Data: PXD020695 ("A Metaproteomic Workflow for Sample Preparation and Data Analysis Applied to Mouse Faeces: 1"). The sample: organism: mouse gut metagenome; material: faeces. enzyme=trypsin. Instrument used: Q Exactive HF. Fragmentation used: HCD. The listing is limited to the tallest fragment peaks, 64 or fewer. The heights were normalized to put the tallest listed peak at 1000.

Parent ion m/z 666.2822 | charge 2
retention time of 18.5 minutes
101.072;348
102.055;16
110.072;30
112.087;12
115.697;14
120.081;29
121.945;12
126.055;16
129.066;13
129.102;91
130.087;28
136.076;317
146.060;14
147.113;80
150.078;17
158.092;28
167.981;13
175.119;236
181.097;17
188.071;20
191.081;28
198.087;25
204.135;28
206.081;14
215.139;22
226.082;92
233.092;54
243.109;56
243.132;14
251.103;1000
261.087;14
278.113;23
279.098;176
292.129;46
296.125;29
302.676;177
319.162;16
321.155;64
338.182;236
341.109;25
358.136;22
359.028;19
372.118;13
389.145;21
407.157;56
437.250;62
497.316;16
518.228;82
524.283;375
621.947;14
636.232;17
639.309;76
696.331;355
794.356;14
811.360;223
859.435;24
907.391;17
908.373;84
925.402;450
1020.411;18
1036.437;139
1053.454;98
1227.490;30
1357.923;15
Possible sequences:
1) DYQNDGDSVYR - 0.99
Modified residues: none
Monoisotopic mass: 1330.5426 Da
Precursor mass error: +5.5 ppm
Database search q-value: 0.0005
Residues whose order the peaks leave open: D1-Y2
Fragment annotation:
101.072;348 [imm. Q]
102.055;16 [none]
110.072;30 [none]
112.087;12 [imm. R-NH3]
115.697;14 [none]
120.081;29 [none]
121.945;12 [none]
126.055;16 [none]
129.066;13 [none]
129.102;91 [none]
130.087;28 [none]
136.076;317 [imm. Y]
146.060;14 [none]
147.113;80 [none]
150.078;17 [none]
158.092;28 [y1-NH3]
167.981;13 [none]
175.119;236 [y1]
181.097;17 [none]
188.071;20 [none]
191.081;28 [none]
198.087;25 [none]
204.135;28 [none]
206.081;14 [none]
215.139;22 [none]
226.082;92 [none]
233.092;54 [none]
243.109;56 [int QN]
243.132;14 [none]
251.103;1000 [a2]
261.087;14 [b2-H2O]
278.113;23 [none]
279.098;176 [b2]
292.129;46 [int YQ]
296.125;29 [none]
302.676;177 [none]
319.162;16 [none]
321.155;64 [y2-NH3]
338.182;236 [y2]
341.109;25 [none]
358.136;22 [int QND]
359.028;19 [none]
372.118;13 [none]
389.145;21 [b3-H2O]
407.157;56 [b3]
437.250;62 [y3]
497.316;16 [none]
518.228;82 [y9-H2O++]
524.283;375 [y4]
621.947;14 [none]
636.232;17 [b5]
639.309;76 [y5]
696.331;355 [y6]
794.356;14 [none]
811.360;223 [y7]
859.435;24 [none]
907.391;17 [y8-H2O]
908.373;84 [y8-NH3]
925.402;450 [y8]
1020.411;18 [none]
1036.437;139 [y9-NH3]
1053.454;98 [y9]
1227.490;30 [none]
1357.923;15 [none]